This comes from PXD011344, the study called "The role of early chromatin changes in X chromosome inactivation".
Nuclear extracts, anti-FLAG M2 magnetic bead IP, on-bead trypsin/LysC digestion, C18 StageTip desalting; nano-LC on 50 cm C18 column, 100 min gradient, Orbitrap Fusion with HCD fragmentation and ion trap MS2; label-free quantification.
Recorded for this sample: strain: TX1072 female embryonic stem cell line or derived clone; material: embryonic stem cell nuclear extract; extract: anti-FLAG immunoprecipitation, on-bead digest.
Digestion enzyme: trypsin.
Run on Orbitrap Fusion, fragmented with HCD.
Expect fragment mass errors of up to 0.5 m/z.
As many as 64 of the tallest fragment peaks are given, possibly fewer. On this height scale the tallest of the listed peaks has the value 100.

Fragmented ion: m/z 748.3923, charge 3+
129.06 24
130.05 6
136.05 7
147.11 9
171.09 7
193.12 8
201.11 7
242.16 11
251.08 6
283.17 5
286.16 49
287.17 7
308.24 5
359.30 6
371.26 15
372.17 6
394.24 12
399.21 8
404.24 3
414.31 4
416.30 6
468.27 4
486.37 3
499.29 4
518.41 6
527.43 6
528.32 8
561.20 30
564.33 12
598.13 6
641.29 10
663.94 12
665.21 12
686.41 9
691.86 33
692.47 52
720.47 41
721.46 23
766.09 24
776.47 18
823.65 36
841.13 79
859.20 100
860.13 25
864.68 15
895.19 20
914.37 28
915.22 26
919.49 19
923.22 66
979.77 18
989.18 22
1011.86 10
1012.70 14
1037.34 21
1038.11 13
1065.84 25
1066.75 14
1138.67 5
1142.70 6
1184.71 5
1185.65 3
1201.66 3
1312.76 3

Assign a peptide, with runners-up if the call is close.
LGDLQADSDESQRALQQLKK (0.99)

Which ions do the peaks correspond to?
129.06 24 y1-H2O
130.05 6 ?
136.05 7 ?
147.11 9 y1
171.09 7 b2
193.12 8 ?
201.11 7 ?
242.16 11 ?
251.08 6 ?
283.17 5 ?
286.16 49 b3
287.17 7 ?
308.24 5 ?
359.30 6 ?
371.26 15 y3-NH3 or a4
372.17 6 ?
394.24 12 ?
399.21 8 b4
404.24 3 ?
414.31 4 ?
416.30 6 ?
468.27 4 ?
486.37 3 ?
499.29 4 ?
518.41 6 ?
527.43 6 b5
528.32 8 ?
561.20 30 ?
564.33 12 ?
598.13 6 b6
641.29 10 ?
663.94 12 ?
665.21 12 y11++
686.41 9 ?
691.86 33 y18+++
692.47 52 ?
720.47 41 ?
721.46 23 ?
766.09 24 y13++
776.47 18 ?
823.65 36 y14++
841.13 79 ?
859.20 100 y15++
860.13 25 ?
864.68 15 b16++
895.19 20 ?
914.37 28 ?
915.22 26 ?
919.49 19 b17-H2O++
923.22 66 y16++
979.77 18 y17++
989.18 22 ?
1011.86 10 ?
1012.70 14 ?
1037.34 21 y18++
1038.11 13 ?
1065.84 25 y19++
1066.75 14 ?
1138.67 5 ?
1142.70 6 ?
1184.71 5 ?
1185.65 3 ?
1201.66 3 ?
1312.76 3 ?

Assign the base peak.
mz=859.20; ion=y15++; description=the last 15 residues (ADSDESQRALQQLKK), charge 2+